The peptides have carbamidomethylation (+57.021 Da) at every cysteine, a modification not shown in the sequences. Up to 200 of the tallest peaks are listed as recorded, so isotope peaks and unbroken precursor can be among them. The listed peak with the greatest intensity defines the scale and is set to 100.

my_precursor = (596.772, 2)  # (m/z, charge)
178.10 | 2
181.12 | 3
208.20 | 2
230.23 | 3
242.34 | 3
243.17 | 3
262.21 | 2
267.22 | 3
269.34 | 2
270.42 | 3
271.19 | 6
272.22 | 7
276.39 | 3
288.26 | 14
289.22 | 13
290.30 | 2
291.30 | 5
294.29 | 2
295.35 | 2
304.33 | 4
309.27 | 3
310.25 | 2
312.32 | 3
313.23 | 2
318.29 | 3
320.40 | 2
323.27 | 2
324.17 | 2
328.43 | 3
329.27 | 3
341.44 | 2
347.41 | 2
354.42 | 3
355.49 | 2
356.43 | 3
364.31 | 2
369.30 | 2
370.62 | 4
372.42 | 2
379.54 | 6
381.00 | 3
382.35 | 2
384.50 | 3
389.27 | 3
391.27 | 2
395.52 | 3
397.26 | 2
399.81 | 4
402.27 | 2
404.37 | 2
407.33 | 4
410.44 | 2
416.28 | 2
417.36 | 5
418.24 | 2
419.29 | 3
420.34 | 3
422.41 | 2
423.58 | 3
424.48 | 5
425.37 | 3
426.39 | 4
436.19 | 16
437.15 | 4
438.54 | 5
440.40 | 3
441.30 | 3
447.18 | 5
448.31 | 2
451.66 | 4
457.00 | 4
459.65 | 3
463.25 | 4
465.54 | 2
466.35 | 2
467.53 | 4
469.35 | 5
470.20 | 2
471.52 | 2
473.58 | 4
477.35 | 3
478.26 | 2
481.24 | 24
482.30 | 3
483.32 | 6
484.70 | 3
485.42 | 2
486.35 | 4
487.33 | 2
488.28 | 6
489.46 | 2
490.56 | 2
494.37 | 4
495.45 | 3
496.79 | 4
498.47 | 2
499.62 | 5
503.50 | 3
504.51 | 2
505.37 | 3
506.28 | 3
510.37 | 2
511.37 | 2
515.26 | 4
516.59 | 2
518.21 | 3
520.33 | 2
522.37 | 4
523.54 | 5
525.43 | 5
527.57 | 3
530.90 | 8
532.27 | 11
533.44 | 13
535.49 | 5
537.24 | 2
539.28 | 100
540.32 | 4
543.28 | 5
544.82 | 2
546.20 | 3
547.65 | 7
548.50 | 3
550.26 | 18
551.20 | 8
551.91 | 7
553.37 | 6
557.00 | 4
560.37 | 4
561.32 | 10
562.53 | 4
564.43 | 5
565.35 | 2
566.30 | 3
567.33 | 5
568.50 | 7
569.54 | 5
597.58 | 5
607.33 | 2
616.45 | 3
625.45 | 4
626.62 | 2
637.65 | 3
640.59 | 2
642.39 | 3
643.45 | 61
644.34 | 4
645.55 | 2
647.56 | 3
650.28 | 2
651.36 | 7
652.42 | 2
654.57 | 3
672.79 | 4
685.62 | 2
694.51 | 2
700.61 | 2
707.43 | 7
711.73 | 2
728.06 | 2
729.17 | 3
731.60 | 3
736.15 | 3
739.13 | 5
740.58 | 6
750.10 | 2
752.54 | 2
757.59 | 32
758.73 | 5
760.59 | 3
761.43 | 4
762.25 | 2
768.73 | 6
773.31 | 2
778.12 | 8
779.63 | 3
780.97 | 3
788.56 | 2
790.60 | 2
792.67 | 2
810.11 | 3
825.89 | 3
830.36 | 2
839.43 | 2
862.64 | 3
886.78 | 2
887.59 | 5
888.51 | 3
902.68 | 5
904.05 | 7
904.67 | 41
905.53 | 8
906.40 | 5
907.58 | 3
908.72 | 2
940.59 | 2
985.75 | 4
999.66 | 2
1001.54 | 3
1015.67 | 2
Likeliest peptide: CQFNPEELR 0.99
Modifications: only the fixed ones
Chemical formula: C50H77N15O17S
Share of listed intensity explained: 25%
Backbone bonds with an ion: 5 of 8
Protein match: histone acetyltransferase (nej, M9MS40)
Protein positions: 1701-1709
Taxon: Drosophila melanogaster
Observed mass: 1191.529 Da
Stretches of unproven order: C1-Q2, P5-E6, L8-R9
Marked peaks: 288.26 -> y2 | 417.36 -> y3 | 643.45 -> y5 | 757.59 -> y6 | 904.67 -> y7 | 436.19 -> b3 | 550.26 -> b4 | 272.22 -> b2-NH3 | 419.29 -> b3-NH3 | 532.27 -> b4-H2O | 533.44 -> b4-NH3 | 437.15 -> b3 M+1 | 551.20 -> b4 M+1 | 644.34 -> y5 M+1 | 758.73 -> y6 M+1

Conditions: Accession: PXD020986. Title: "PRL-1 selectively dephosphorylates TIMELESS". Sample origin: Drosophila melanogaster. Protease used: trypsin. Instrument: LTQ Orbitrap Elite (fragmentation by CID). Expect fragment mass errors of up to 0.5 m/z.